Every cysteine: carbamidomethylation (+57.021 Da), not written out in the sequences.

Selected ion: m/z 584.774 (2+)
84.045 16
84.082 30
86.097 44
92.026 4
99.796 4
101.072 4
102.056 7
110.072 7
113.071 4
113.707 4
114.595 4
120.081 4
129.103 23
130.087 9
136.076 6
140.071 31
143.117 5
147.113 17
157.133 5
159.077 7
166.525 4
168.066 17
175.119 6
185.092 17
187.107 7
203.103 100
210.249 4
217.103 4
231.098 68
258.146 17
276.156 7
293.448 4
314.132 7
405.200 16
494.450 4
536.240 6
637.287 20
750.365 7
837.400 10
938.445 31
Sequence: TETSLTMEEK (prob. 99%)
Formula: C47H81N11O21S; Measured neutral mass: 1167.533 Da
Labelled peaks: 203.10: a2, 231.10: b2, 86.10: imm(L/I), 938.45: y8, 84.08: imm(K-NH3), 129.10: y1-H2O, 637.29: y5, 258.15: y2-H2O, 147.11: y1, 84.05: imm(E-H2O), 405.20: y3, 837.40: y7, 130.09: y1-NH3, 102.06: imm(E), 314.13: b3-H2O, 750.37: y6, 276.16: y2, 536.24: y4

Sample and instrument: Sample species: Sordaria macrospora. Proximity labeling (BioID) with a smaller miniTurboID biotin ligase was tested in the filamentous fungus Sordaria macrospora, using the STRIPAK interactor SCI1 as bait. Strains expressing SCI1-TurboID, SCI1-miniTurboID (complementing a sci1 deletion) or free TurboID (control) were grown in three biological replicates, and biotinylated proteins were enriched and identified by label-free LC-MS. Experimental condition: material: mycelium, biotin affinity-enriched proteins; medium: Biomalt maize medium. Proteins were subjected to digestion with trypsin. The data come from Q Exactive HF. Peaks come from MaxQuant's processed lists, in which most multiply charged fragments are given as 1+.